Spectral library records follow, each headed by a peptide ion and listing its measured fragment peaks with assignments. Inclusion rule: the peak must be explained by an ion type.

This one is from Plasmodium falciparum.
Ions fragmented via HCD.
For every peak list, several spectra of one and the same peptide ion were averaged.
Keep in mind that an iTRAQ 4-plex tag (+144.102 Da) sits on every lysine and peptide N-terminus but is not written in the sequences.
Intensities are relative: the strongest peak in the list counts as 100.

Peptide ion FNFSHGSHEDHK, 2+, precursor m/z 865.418
[145.109,34] [tag ion]
[291.214,48] [y1]
[292.177,17] [b1]
[406.219,25] [b2]
[428.272,100] [y2]
[525.291,26] [a3]
[543.299,20] [y3]
[545.759,11] [y8 2+]
[553.288,37] [b3]
[622.310,29] [b4-H2O]
[640.320,16] [b4]
[672.340,20] [y4]
[759.369,11] [b5-H2O]
[809.399,23] [y5]
[834.399,15] [b6]
[856.408,15] [prec-H2O 2+]
[896.430,21] [y6]
[921.427,10] [b7]
[953.453,67] [y7]
[1058.487,12] [b8]
[1090.513,39] [y8]
[1177.546,20] [y9]
[1302.560,56] [b10]
[1324.617,22] [y10]
Estimated probability: 0.99

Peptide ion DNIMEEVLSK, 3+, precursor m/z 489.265
[102.055,22] [immonium E]
[104.053,12] [immonium M]
[145.109,14] [tag ion]
[173.130,2] [int LS-CO]
[183.114,4] [int LS-H2O]
[201.125,6] [int LS]
[241.083,7] [int EE-H2O]
[259.094,8] [int EE]
[260.138,5] [b1]
[261.092,4] [int ME]
[291.217,97] [y1]
[346.187,2] [a2]
[360.239,4] [y2-H2O]
[374.182,32] [b2]
[378.249,100] [y2]
[459.272,29] [a3]
[473.324,4] [y3-H2O]
[487.267,63] [b3]
[491.334,50] [y3]
[590.315,4] [a4]
[590.403,8] [y4]
[618.308,23] [b4]
[719.357,3] [a5]
[719.445,3] [y5]
[747.352,25] [b5]
[848.399,3] [a6]
[876.395,24] [b6]
Estimated probability: 0.99